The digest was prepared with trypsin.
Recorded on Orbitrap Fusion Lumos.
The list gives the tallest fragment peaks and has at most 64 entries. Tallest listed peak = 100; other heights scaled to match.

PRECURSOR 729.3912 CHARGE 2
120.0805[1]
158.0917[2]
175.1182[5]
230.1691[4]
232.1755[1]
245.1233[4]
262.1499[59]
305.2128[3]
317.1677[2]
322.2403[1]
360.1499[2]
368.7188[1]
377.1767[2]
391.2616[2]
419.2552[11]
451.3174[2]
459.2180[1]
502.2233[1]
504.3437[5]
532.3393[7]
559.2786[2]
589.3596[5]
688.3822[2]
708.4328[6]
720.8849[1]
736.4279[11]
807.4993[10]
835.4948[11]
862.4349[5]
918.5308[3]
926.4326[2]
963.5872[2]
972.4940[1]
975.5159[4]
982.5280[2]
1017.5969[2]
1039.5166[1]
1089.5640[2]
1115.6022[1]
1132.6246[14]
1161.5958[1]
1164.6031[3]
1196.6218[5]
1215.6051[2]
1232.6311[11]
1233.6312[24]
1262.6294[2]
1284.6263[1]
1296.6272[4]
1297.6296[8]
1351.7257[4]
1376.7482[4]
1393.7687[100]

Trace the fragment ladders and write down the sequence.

The precursor is at m/z 729.3912, its charge is 2+, and its neutral mass is 1456.768 Da.

Reading the y ions from the C-terminus, with water plus a proton (19.018) as the start:
y1 175.1182: +156.1004 = R
y2 262.1499: +87.0317 = S
y3 377.1767: +115.0268 = D
y? 926.4326: +549.2559 = residues not identified by this step
y? 1039.5166: +113.0840 = L/I
Delta mass, final y ion to intact peptide (MH+): 418.26 = N with the terminal +304.21

We read the b series from the N-terminus, starting from a proton (1.007):
b1 419.2552: +418.2479 = N with the terminal +304.21
b2 532.3393: +113.0841 = L/I
b3 589.3596: +57.0203 = G
b4 736.4279: +147.0683 = F
b5 835.4948: +99.0669 = V
b6 982.5280: +147.0332 = M(+15.99)
b8 1196.6218: +214.0938 = a gap that may be D + V (this step gives no order)
Going from the last b ion to the whole peptide (MH+ minus water): 243.14 = a gap that may be R + S (this step gives no order)

Across the two ladders, b 982.5280 to the complement of y 377.1767: 99.08 = V

Calculated mass 1456.767 Da; matched peptide [+304.2071]-NIGFVM[+15.9949]VDSR. These steps cannot tell L from I.

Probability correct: 0.99
Ions assigned:
262.15 → y2
1132.62 → b8-CH4SO
736.43 → b4
419.26 → b1
835.49 → b5
807.50 → a5
532.34 → b2
708.43 → a4
862.43 → y8-CH4SO
589.36 → b3
175.12 → y1
504.34 → a2
1196.62 → b8
245.12 → y2-NH3
975.52 → y9-CH4SO
918.53 → b6-CH4SO
305.21 → intact tag
377.18 → y3
158.09 → y1-NH3
360.15 → y3-NH3
982.53 → b6
926.43 → y8
391.26 → a1
559.28 → y5-CH4SO
1017.60 → b7-CH4SO
1039.52 → y9
459.22 → y4-NH3
120.08 → imm F